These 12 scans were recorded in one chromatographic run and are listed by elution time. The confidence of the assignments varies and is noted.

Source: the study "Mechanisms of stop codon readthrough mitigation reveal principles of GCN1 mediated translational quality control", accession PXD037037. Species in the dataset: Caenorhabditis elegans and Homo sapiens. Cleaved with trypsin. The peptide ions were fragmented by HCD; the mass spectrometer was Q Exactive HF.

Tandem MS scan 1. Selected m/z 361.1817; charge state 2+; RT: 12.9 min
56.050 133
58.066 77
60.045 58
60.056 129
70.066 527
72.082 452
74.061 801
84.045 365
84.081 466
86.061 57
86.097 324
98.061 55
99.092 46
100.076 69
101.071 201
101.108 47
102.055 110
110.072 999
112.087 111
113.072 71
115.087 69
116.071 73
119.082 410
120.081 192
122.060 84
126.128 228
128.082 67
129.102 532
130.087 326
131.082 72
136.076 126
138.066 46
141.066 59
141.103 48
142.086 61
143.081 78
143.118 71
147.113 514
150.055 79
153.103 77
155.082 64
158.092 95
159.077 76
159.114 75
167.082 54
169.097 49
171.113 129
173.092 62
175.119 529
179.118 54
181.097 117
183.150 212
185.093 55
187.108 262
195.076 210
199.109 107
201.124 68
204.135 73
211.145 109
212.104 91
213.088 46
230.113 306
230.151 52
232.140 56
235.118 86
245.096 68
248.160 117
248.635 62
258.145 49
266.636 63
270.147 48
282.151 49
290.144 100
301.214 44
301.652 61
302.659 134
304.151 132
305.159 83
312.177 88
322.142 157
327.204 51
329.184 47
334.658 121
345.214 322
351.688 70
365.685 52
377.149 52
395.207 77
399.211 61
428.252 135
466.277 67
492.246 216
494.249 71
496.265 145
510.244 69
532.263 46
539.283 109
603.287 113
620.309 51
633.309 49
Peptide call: TAGM(+15.99)PKT 80%
Fragment matches: y2 = 248.160 | y3 = 345.214 | y4 = 492.246 | y6 = 620.309 | b2 = 173.092 | b3 = 230.113 | b4 = 377.149 | b6^2 = 301.652 | y1-18 = 102.055 | y2-18 = 230.151 | y3-18 = 327.204 | y4-64 = 428.252 | y6-17 = 603.287 | b2-18 = 155.082 | b3-18 = 212.104 | a1 = 74.061 | precursor-64^2 = 329.184 | Imm-P = 70.066 | Imm-K-17 = 84.081 | Imm-K = 101.108

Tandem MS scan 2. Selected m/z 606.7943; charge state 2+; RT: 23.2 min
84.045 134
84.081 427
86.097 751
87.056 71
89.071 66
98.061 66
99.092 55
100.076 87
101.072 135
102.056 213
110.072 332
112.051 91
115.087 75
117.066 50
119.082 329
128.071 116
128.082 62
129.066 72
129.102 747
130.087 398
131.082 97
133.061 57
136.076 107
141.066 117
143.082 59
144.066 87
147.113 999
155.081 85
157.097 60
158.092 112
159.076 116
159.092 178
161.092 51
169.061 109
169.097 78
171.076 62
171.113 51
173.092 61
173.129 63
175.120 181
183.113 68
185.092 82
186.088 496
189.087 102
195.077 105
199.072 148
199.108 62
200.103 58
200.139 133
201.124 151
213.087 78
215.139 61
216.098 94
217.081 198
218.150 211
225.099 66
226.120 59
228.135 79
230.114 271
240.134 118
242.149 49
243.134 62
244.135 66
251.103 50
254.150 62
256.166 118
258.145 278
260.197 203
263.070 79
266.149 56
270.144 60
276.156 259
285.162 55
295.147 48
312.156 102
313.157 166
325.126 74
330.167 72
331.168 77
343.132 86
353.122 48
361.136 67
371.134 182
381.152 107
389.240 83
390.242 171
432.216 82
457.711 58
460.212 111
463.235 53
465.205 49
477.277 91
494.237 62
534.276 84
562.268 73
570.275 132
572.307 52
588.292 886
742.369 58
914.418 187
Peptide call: ANIGDAHAMGQK 99%
Modifications: none | Chemical formula: C49H81N17O17S | Protein's organism: Caenorhabditis elegans | Residues whose order the peaks leave open: A1-N2, G4-D5, A6-H7, M9-Q11
Fragment matches: y1 = 147.113 | y4 = 463.235 | y5 = 534.276 | y7 = 742.369 | y9 = 914.418 | y9^2 = 457.711 | b2 = 186.088 | y1-18 = 129.102 | y1-17 = 130.087 | y2-17 = 258.145 | y11-18^2 = 562.268 | b2-17 = 169.061 | a2 = 158.092 | GDAH internal = 381.152 | Imm-Q-17 = 84.045 | Imm-K-17 = 84.081 | Imm-L/I = 86.097 | Imm-N = 87.056 | Imm-Q = 101.072 | Imm-H = 110.072

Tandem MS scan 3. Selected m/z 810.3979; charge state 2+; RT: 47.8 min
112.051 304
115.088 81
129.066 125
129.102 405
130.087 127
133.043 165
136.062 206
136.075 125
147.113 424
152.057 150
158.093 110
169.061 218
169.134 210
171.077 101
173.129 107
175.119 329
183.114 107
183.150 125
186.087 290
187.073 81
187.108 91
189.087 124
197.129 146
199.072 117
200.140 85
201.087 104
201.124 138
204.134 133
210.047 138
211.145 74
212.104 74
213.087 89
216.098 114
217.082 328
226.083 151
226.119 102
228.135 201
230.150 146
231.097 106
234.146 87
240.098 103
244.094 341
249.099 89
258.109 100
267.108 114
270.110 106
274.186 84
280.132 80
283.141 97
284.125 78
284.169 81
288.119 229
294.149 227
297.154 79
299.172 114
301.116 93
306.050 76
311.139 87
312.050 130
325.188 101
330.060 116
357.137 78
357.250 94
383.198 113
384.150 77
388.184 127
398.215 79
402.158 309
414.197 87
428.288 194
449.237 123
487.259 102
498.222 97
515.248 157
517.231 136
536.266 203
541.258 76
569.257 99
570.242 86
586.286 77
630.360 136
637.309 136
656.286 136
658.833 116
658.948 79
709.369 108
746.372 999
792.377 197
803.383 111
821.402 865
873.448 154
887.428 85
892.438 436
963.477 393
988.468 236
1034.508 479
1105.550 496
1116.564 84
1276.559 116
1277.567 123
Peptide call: TN(+0.98)ANLAAAAPSTSSGASK 98%
Modifications: deamidation on N2 | Chemical formula: C65H110N20O28 | Protein's organism: Caenorhabditis elegans | Residues whose order the peaks leave open: T1-N2, P10-S11, S14-A16
Fragment matches: y1 = 147.113 | y2 = 234.146 | y5 = 449.237 | y6 = 536.266 | y7 = 637.309 | y9 = 821.402 | y10 = 892.438 | y11 = 963.477 | y12 = 1034.508 | y13 = 1105.550 | b2 = 217.082 | b3 = 288.119 | b4 = 402.158 | b5 = 515.248 | b6 = 586.286 | y1-18 = 129.102 | y1-17 = 130.087 | y9-18 = 803.383 | b2-18 = 199.072 | b3-18 = 270.110 | b4-18 = 384.150 | b5-17 = 498.222 | b6-17 = 569.257 | a2 = 189.087 | SGA internal = 216.098 | ANL internal = 299.172 | N(+0.98)AN internal = 301.116 | N(+0.98)ANL internal = 414.197

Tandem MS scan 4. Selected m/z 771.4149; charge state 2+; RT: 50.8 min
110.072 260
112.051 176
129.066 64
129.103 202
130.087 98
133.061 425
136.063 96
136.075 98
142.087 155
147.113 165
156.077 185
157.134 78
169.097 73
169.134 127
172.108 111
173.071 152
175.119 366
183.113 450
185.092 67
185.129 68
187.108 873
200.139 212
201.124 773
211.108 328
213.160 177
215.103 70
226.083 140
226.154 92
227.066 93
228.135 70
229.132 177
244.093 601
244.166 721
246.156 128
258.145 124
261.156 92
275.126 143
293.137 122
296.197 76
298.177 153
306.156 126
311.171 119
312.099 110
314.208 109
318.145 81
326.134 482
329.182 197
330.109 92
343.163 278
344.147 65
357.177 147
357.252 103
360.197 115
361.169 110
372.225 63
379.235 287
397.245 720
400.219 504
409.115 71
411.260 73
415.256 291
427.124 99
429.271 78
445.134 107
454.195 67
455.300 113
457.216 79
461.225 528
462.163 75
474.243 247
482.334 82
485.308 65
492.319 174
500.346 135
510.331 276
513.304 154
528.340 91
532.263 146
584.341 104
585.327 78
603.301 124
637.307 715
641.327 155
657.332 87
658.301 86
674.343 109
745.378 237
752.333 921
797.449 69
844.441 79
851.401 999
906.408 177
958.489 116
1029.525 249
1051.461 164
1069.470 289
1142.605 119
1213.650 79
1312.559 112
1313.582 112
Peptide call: AAK(+58.01)AIANVAAAAPAHH 75%
Fragment matches: y1 = 156.077 | y2 = 293.137 | y4 = 461.225 | y5 = 532.263 | y6 = 603.301 | y7 = 674.343 | y8 = 745.378 | y9 = 844.441 | y10 = 958.489 | y11 = 1029.525 | y12 = 1142.605 | y13 = 1213.650 | b3 = 329.182 | b4 = 400.219 | b5 = 513.304 | b6 = 584.341 | b8 = 797.449 | y2-18 = 275.126 | b3-18 = 311.171 | a4 = 372.225 | a5 = 485.308 | Imm-H = 110.072

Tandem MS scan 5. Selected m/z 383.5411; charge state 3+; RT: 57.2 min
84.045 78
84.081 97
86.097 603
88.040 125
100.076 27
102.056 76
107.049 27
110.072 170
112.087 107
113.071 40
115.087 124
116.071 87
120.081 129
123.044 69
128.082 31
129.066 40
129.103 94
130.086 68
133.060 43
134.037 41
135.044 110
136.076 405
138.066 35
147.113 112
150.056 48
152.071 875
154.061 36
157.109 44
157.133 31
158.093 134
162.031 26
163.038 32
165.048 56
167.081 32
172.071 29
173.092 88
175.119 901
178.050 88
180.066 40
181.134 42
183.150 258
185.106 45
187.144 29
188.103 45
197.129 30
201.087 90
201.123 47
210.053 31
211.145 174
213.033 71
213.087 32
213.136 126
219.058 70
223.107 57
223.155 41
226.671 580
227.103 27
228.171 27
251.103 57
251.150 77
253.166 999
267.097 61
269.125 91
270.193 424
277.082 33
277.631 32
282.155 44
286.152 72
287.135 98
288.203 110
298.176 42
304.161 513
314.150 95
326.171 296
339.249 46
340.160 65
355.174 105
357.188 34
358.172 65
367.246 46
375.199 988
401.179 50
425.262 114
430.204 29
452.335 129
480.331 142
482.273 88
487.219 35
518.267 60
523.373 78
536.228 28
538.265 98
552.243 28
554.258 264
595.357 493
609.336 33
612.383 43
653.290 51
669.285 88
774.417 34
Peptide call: no reliable match

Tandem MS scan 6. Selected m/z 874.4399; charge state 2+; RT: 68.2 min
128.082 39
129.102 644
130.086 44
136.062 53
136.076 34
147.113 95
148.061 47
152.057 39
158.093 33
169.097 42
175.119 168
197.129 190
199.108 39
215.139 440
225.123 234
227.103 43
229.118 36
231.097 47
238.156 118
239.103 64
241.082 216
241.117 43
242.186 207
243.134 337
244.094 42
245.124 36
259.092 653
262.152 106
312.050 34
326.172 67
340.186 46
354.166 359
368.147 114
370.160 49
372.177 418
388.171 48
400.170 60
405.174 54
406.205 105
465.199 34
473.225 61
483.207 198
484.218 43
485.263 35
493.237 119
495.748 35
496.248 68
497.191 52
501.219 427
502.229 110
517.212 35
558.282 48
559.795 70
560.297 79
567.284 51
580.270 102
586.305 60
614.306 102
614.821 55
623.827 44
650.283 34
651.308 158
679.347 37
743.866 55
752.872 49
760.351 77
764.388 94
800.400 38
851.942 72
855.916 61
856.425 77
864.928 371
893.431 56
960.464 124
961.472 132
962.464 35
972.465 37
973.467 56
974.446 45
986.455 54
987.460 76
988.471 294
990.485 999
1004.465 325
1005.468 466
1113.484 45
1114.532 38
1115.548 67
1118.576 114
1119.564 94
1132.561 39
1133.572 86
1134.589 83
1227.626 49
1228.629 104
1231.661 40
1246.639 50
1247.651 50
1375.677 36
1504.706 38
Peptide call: unassigned

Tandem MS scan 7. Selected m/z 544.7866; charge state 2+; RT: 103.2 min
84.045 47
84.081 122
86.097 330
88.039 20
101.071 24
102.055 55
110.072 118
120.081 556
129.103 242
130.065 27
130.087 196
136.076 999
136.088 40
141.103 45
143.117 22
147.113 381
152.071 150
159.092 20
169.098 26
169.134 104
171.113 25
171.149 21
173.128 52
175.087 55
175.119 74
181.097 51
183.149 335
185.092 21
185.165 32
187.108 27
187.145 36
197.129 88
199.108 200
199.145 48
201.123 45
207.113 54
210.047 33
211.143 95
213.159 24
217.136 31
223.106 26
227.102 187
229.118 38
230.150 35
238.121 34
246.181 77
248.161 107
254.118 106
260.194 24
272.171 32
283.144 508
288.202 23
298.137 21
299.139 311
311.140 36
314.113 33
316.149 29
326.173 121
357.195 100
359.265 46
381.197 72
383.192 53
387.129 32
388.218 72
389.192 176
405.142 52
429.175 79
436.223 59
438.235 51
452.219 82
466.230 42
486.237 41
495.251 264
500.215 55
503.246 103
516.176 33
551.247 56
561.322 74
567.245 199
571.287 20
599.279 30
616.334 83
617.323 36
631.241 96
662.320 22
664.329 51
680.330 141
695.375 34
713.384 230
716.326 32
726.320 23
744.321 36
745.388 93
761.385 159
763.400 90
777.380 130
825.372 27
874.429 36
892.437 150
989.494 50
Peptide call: VPEW(+15.99)SDLVK 75%
Fragment matches: y1 = 147.113 | y2 = 246.181 | y3 = 359.265 | y5 = 561.322 | y6 = 763.400 | y7 = 892.437 | y8 = 989.494 | y8^2 = 495.251 | b2 = 197.129 | b3 = 326.173 | y1-18 = 129.103 | y1-17 = 130.087 | y6-18 = 745.388 | y7-18 = 874.429 | b7-18 = 825.372 | a2 = 169.134 | SDL internal = 316.149 | W(+15.99)SD-18 internal = 387.129 | W(+15.99)SD internal = 405.142 | PEW(+15.99) internal = 429.175 | PEW(+15.99)SD internal = 631.241 | PEW(+15.99)SDL internal = 744.321 | Imm-E-18 = 84.045 | Imm-K-17 = 84.081 | Imm-L/I = 86.097 | Imm-D = 88.039 | Imm-E = 102.055 | Imm-W = 159.092

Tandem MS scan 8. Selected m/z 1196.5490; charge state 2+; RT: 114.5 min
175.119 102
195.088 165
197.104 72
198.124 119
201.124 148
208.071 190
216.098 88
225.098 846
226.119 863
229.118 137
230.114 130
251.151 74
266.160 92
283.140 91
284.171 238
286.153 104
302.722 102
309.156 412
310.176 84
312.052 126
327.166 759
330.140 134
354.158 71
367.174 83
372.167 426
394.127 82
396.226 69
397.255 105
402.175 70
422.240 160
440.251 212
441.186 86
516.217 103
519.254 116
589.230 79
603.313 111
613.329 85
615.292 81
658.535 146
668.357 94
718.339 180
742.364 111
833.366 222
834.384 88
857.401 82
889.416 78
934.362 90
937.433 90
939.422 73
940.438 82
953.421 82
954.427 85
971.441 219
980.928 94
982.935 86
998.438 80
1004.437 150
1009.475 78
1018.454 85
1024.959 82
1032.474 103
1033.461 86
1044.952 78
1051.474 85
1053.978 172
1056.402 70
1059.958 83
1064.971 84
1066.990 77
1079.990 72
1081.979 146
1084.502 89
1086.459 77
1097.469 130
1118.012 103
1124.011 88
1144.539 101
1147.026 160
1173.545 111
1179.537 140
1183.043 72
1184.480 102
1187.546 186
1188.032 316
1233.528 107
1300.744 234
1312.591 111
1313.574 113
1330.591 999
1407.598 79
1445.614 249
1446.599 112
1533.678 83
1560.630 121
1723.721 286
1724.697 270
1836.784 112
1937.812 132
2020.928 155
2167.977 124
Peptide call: EVPQTLYDDPFDNDETDLHK isolated at M+1 90%
Modifications: none | Chemical formula: C104H151N25O40 | Protein's organism: Caenorhabditis elegans | Residues whose order the peaks leave open: E1-V2, T16-D17, H19-K20
Fragment matches: y2 = 284.171 | y3 = 397.255 | y5 = 613.329 | y6 = 742.364 | y7 = 857.401 | y8 = 971.441 | y9 = 1086.459 | y10 = 1233.528 | y11 = 1330.591 | y12 = 1445.614 | y13 = 1560.630 | y14 = 1723.721 | y15 = 1836.784 | y16 = 1937.812 | y17^2 = 1033.461 | y18^2 = 1081.979 | b2 = 229.118 | b6 = 668.357 | y2-18 = 266.160 | y8-18 = 953.421 | y8-17 = 954.427 | y11-18 = 1312.591 | y11-17 = 1313.574 | a2 = 201.124 | PQT-18 internal = 309.156 | PQT internal = 327.166 | PQTL internal = 440.251 | PQTLY internal = 603.313 | PQTLYD internal = 718.339

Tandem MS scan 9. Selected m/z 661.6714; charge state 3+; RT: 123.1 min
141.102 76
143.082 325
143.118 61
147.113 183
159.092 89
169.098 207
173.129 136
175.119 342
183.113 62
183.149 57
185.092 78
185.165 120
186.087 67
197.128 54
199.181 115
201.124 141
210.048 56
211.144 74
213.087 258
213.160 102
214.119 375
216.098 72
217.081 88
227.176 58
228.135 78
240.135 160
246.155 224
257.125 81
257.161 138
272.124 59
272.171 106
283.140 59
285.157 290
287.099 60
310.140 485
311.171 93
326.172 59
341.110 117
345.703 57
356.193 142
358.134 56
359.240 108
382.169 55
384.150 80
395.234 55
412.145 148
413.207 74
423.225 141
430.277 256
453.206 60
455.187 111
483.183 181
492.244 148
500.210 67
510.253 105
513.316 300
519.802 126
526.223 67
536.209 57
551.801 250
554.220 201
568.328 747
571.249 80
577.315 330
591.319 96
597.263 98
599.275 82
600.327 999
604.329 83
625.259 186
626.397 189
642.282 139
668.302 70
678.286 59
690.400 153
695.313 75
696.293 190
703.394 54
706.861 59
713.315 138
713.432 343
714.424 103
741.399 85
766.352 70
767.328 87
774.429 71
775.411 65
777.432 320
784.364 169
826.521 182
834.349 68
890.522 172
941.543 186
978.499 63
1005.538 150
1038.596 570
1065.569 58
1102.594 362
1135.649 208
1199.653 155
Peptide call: AAAAANN(+0.98)GAAPPDLSLM(+15.99)ALAR 60%; or AAAAAN(+0.98)NGAAPPDLSLM(+15.99)ALAR 40%
The site of the modification is ambiguous.
Protein's organism: Caenorhabditis elegans
Fragment matches, assuming the first: y1 = 175.119 | y2 = 246.155 | y3 = 359.240 | y4 = 430.277 | y5 = 577.315 | y6 = 690.400 | y6^2 = 345.703 | y7 = 777.432 | y8 = 890.522 | y9 = 1005.538 | y10 = 1102.594 | y10^2 = 551.801 | y11 = 1199.653 | y11^2 = 600.327 | b2 = 143.082 | b3 = 214.119 | b4 = 285.157 | b5 = 356.193 | b8 = 642.282 | b9 = 713.315 | b10 = 784.364 | y5-64 = 513.316 | y6-64 = 626.397 | y7-64 = 713.432 | y8-64 = 826.521 | y9-64 = 941.543 | y10-64 = 1038.596 | y10-64^2 = 519.802 | y11-64 = 1135.649 | y11-64^2 = 568.328 | y11-18^2 = 591.319 | b6-17 = 453.206 | b8-17 = 625.259 | b9-18 = 695.313 | b9-17 = 696.293 | b10-18 = 766.352 | b10-17 = 767.328 | a4 = 257.161 | AP-28 internal = 141.102 | AP internal = 169.098 | LS-28 internal = 173.129 | LS-18 internal = 183.113 | PD-28 internal = 185.092 | AN internal = 186.087 | LS internal = 201.124 | PD internal = 213.087 | AAP internal = 240.135 | AAN internal = 257.125 | NN(+0.98)G internal = 287.099 | PPD internal = 310.140 | PDL internal = 326.172 | ANN(+0.98)G internal = 358.134 | PDLS internal = 413.207 | PPDL internal = 423.225 | PPDLS internal = 510.253

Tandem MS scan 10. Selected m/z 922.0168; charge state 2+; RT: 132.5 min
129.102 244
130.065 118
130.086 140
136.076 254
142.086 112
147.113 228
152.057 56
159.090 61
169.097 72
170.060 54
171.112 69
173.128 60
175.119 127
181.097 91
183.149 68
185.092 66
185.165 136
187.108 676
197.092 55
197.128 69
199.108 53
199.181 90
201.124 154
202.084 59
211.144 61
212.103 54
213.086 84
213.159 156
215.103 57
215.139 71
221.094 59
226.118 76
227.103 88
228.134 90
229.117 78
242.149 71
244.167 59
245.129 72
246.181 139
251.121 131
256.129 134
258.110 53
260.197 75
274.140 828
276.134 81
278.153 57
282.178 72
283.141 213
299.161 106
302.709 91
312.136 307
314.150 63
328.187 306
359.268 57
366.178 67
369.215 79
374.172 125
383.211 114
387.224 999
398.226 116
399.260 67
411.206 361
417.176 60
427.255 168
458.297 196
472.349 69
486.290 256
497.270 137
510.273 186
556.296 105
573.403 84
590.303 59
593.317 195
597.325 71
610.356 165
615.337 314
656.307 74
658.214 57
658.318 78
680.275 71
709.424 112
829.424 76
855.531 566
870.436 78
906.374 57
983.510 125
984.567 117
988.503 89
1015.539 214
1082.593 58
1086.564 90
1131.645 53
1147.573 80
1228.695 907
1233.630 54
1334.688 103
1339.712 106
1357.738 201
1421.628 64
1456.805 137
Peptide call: SK(+58.01)LVEPFEPGQTLIVK 75%
Fragment matches: y1 = 147.113 | y2 = 246.181 | y3 = 359.268 | y4 = 472.349 | y5 = 573.403 | y8 = 855.531 | y9 = 984.567 | y10 = 1131.645 | y11 = 1228.695 | y12 = 1357.738 | y13 = 1456.805 | b2 = 274.140 | b3 = 387.224 | b4 = 486.290 | b5 = 615.337 | b8 = 988.503 | y1-18 = 129.102 | y1-17 = 130.086 | b2-18 = 256.129 | b3-18 = 369.215 | b5-18 = 597.325 | a4 = 458.297 | PGQ internal = 283.141 | EPF internal = 374.172 | K(+58.01)LV internal = 399.260 | PGQTL internal = 497.270 | PGQTLI internal = 610.356 | PFEPGQ internal = 656.307

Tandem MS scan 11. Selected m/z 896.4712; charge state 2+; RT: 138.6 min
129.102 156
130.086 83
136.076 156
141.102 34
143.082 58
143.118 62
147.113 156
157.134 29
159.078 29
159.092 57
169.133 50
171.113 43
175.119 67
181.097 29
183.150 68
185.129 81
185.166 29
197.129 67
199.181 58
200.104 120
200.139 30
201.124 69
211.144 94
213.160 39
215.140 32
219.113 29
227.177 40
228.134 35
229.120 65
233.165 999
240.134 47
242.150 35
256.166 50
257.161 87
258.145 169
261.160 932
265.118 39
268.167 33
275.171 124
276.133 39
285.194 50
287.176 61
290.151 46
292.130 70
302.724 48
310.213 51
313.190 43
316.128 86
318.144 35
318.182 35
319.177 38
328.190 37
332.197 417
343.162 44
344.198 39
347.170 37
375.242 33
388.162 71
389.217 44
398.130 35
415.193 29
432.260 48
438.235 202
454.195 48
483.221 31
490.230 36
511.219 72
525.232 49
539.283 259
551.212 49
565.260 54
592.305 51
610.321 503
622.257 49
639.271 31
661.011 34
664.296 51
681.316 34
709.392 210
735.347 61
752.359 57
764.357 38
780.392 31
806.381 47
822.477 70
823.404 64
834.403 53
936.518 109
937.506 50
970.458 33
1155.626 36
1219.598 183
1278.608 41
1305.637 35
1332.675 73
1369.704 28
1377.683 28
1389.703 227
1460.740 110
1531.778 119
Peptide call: FLAAGLN(-17.03)ADNLVATYQK 70%
Fragment matches: y1 = 147.113 | y2 = 275.171 | y3 = 438.235 | y4 = 539.283 | y5 = 610.321 | y6 = 709.392 | y7 = 822.477 | y8 = 936.518 | y11 = 1219.598 | y12 = 1332.675 | y13 = 1389.703 | y14 = 1460.740 | y15 = 1531.778 | b2 = 261.160 | b3 = 332.197 | b10 = 970.458 | y1-18 = 129.102 | y1-17 = 130.086 | y2-18 = 257.161 | y2-17 = 258.145 | y5-18 = 592.305 | a2 = 233.165 | AA internal = 143.082 | GL-28 internal = 143.118 | LA-28 internal = 157.134 | GL internal = 171.113 | LA internal = 185.129 | LV-28 internal = 185.166 | AAG internal = 200.104 | NL-28 internal = 200.139 | LV internal = 213.160 | NL internal = 228.134 | AGL internal = 242.150 | LAA internal = 256.166 | TY internal = 265.118 | YQ internal = 292.130 | LAAG internal = 313.190 | DNL internal = 343.162 | N(-17.03)ADN internal = 398.130 | Imm-Y = 136.076

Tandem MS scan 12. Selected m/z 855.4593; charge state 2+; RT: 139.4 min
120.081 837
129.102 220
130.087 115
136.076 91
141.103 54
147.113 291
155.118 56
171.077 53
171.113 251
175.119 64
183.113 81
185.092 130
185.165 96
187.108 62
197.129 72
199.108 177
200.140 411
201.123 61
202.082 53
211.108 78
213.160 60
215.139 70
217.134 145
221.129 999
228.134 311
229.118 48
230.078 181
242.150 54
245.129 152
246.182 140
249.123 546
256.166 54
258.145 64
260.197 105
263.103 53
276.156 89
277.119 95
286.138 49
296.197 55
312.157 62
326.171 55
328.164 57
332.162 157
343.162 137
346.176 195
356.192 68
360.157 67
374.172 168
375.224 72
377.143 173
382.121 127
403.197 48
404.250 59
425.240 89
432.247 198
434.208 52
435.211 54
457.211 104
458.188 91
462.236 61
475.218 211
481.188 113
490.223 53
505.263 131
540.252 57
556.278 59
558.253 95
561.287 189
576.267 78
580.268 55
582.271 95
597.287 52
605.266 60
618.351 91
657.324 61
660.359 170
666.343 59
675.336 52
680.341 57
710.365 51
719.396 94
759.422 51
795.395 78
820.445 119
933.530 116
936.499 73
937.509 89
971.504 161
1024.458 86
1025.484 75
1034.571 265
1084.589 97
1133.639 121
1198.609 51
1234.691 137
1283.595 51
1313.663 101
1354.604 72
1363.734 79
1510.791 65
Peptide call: TPFETVTLTTLGSDVK isolated at M+1 99%
Modifications: none | Chemical formula: C76H125N17O27 | Protein's organism: Caenorhabditis elegans | Residues whose order the peaks leave open: T1-P2, G12-D14
Fragment matches: y1 = 147.113 | y2 = 246.182 | y5 = 505.263 | y6 = 618.351 | y7 = 719.396 | y8 = 820.445 | y9 = 933.530 | y10 = 1034.571 | y11 = 1133.639 | y12 = 1234.691 | y13 = 1363.734 | y14 = 1510.791 | b2 = 199.108 | b3 = 346.176 | b4 = 475.218 | b5 = 576.267 | b6 = 675.336 | y1-18 = 129.102 | y1-17 = 130.087 | b3-18 = 328.164 | b4-18 = 457.211 | b5-18 = 558.253 | b6-18 = 657.324 | a2 = 171.113 | LGS internal = 258.145 | PFE internal = 374.172 | Imm-F = 120.081